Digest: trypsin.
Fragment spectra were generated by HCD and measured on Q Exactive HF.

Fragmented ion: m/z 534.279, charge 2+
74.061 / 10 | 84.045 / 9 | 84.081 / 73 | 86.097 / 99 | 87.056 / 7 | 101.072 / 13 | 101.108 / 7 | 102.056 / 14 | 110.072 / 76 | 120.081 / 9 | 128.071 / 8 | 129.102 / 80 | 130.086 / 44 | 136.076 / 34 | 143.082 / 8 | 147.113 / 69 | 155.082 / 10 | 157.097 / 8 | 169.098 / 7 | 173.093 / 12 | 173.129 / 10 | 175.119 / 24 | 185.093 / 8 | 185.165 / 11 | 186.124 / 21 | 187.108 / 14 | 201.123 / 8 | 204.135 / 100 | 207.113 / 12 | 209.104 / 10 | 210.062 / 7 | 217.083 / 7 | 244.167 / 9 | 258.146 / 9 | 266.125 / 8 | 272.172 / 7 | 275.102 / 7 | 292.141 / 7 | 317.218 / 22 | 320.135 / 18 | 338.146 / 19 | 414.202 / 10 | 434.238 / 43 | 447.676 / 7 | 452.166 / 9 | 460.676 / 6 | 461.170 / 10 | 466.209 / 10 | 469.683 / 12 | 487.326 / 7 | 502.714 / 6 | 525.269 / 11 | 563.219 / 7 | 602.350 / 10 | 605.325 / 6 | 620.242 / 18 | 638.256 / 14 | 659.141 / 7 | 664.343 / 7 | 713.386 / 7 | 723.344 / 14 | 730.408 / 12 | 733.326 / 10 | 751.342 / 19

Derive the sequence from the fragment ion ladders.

At charge 2+, a precursor m/z of 534.279 gives a neutral mass of 1066.543 Da.

The y ladder begins at 19.018 (water plus a proton) and is read from the C-terminus:
y1 147.113: +128.095 = K
y2 204.135: +57.022 = G
y3 317.218: +113.083 = L/I
y5 487.326: +170.108 = maybe A + V, or G + L/I; order not shown
y6 602.350: +115.024 = D
y7 730.408: +128.058 = Q
What is left from the last y ion to MH+: 337.14 = an open gap

b series | from N-terminus | start H+ (1.007):
b(n) 338.146: +337.139 = an open gap
b(n) 466.209: +128.063 = Q
b(n) 638.256: +172.047 = maybe D + G; order not shown
b(n) 751.342: +113.086 = L/I
From the end of the b ladder to the whole peptide (MH+, less water): 298.20 = an open gap

Across the two ladders, b 638.256 to the complement of y 487.326: 57.02 = G

Partial sequence: (337.139 Da)QDGLLGK. Leu and Ile weigh the same, so both are written L.

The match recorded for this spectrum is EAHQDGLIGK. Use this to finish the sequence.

The gap of 337.139 is EAH, calculated 337.139.
The peptide's calculated mass is 1066.541 Da.

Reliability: almost certain
Marked peaks:
y1	147.113
y2	204.135
y3	317.218
y5	487.326
y5 2+	244.167
y6	602.350
y7	730.408
y8 2+	434.238
b3	338.146
b4	466.209
b6	638.256
b7	751.342
y1-H2O	129.102
y1-NH3	130.086
y2-H2O	186.124
y2-NH3	187.108
y7-NH3	713.386
b3-H2O	320.135
b5-H2O	563.219
b6-H2O	620.242
b7-H2O	733.326
a1	102.056
a2	173.093
a7	723.344
prec-H2O 2+	525.269
int(AH)	209.104
int(HQ)	266.125
int(QDGL)	414.202
imm. E-H2O	84.045
imm. K-NH3	84.081
imm. L/I	86.097
imm. Q	101.072
imm. K	101.108
imm. H	110.072